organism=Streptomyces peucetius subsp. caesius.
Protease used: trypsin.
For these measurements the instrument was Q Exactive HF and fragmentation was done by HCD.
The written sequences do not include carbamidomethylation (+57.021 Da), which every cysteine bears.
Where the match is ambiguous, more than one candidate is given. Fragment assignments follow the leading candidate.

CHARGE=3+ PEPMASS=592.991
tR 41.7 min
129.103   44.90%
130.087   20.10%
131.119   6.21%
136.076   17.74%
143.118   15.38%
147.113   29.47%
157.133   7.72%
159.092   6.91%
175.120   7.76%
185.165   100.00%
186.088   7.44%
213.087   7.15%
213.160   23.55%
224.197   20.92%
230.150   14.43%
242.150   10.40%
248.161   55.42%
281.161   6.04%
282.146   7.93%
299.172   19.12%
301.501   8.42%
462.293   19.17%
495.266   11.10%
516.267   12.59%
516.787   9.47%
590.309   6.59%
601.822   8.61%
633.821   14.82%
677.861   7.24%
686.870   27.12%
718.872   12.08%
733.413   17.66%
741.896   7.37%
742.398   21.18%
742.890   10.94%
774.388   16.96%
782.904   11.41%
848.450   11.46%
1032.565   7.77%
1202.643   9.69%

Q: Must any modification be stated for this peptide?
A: Affirmative: oxidation on M7.

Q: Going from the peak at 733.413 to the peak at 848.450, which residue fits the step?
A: For a gap of 115.037, the match is aspartate (D), with residue mass 115.027.

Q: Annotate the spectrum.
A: y(1) +K 147.113, y(2) +T 248.161, y(4) +TI 462.293, y(6) +RD 733.413, y(7) +D 848.450, y(9) +AI 1032.565, y(9)(2+) 516.787, y(10)(2+) +M[Oxidation] 590.309, y(11)(2+) +S 633.821, y(13)(2+) +GL 718.872, y(14)(2+) +Q 782.904, b(2) +VL 213.160, y(1)-H2O 129.103, y(1)-NH3 130.087, y(2)-H2O 230.150, y(11)-CH4SO 1202.643, y(11)-CH4SO(2+) 601.822, y(14)-NH3(2+) 774.388, a(2) 185.165, int QG 186.088, int LQ 242.150, int LQG 299.172

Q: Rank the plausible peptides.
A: VLQGLSM[Oxidation]AIDRDTITK
Estimated probability: 99%